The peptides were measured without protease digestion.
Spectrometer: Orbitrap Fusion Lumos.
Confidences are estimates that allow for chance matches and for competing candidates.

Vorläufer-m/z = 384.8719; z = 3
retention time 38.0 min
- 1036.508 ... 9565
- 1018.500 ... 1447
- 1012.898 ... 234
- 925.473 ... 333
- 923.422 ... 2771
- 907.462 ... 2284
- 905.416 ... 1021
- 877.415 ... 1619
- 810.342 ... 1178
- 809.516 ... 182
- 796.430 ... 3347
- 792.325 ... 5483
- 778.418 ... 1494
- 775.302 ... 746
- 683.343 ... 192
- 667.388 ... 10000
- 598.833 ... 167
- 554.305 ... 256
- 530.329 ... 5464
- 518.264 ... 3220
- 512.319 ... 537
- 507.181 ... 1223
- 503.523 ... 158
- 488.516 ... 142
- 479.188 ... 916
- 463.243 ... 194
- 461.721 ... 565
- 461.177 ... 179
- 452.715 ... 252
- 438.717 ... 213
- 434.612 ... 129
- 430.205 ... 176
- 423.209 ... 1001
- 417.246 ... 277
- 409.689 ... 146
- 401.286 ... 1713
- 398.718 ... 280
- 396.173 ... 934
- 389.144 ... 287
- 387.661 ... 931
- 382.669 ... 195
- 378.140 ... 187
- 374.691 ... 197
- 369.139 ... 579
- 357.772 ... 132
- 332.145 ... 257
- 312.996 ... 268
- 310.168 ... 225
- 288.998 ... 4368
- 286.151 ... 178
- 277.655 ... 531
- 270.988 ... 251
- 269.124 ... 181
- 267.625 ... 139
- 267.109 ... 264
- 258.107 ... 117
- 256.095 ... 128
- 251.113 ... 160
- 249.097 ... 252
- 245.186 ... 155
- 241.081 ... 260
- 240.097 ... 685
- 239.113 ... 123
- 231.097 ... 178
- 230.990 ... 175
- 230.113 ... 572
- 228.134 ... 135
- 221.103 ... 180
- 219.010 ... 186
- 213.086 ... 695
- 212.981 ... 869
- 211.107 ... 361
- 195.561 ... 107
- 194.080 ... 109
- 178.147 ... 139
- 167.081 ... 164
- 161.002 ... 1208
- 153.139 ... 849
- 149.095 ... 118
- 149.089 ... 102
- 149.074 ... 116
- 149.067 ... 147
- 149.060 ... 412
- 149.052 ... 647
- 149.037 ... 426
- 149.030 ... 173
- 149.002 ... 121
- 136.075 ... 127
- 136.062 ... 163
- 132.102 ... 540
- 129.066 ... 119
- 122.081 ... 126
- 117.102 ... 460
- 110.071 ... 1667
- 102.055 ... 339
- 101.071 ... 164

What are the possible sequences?
  VQEEHERIL, 99%

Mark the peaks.
immonium Q at 101.071, immonium E at 102.055, immonium H at 110.071, y1 at 132.102, b2-17 at 211.107, b2 at 228.134, internal-QE-28 at 230.113, internal-EH-28 at 239.113, internal-QE-18 at 240.097, y2 at 245.186, internal-EH-18 at 249.097, internal-QE at 258.107, internal-EH at 267.109, internal-ER at 286.151, y6^2+ at 398.718, y3 at 401.286, internal-HER at 423.209, y7^2+ at 463.243, y4-18 at 512.319, y8-18^2+ at 518.264, y4 at 530.329, y5 at 667.388, y6-18 at 778.418, y6 at 796.430, y7-18 at 907.462, y7 at 925.473, y8-17 at 1036.508

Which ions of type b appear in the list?
b2.

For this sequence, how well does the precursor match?
With a calculated m/z of 384.8718, the error comes to +0.3 ppm.

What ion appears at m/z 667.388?
The ion at m/z 667.388 is y5, corresponding to the last 5 residues (HERIL), charge 1+.